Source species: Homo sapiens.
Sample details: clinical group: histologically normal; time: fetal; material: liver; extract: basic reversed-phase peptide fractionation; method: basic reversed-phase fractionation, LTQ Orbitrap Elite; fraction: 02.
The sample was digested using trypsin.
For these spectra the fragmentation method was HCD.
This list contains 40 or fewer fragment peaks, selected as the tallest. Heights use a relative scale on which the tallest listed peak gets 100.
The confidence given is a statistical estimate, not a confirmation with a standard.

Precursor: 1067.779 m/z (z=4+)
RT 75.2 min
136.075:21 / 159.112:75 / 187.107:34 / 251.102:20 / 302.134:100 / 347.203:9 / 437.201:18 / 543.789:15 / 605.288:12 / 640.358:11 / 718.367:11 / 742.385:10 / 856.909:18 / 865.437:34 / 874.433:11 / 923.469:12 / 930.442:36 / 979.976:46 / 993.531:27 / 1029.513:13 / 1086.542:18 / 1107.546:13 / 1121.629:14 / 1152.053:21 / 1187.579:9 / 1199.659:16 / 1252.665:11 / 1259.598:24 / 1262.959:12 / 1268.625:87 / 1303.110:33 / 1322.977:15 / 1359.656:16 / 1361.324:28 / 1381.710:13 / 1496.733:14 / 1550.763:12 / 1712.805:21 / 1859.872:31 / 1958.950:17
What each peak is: 347.20: y3, 605.29: y5, 718.37: y6, 865.44: y7, 993.53: y8, 1121.63: y9, 1252.67: y10, 1381.71: y11, 1496.73: y12, 1712.81: y14, 856.91: y14^2, 1859.87: y15, 930.44: y15^2, 1958.95: y16, 979.98: y16^2, 1029.51: y17^2, 1086.54: y18^2, 1152.05: y19^2, 1187.58: y20^2, 1259.60: y22^2, 1303.11: y23^2, 1359.66: y24^2, 1107.55: y29^3, 1268.63: y33^3, 1322.98: y34^3, 1361.32: y35^3, 187.11: b2, 302.13: b3, 1550.76: b13, 159.11: a2, 251.10: internal SY, 640.36: internal PC[Carbamidomethyl]LLR, 136.08: immonium Y
Peptide call: SVDYPC[Carbamidomethyl]LLRPSYVLSGSAMNVVFSEDEMKKFLEEATR, 99%
Modifications: carbamidomethylation on C6
Elemental formula: C188H295N47O60S3
Calculated monoisotopic mass: 4267.0640 Da
Bonds covered: 23 of 36
Protein: Carbamoyl-phosphate synthase [ammonia], mitochondrial (CPS1, P31327)
Protein's organism: Homo sapiens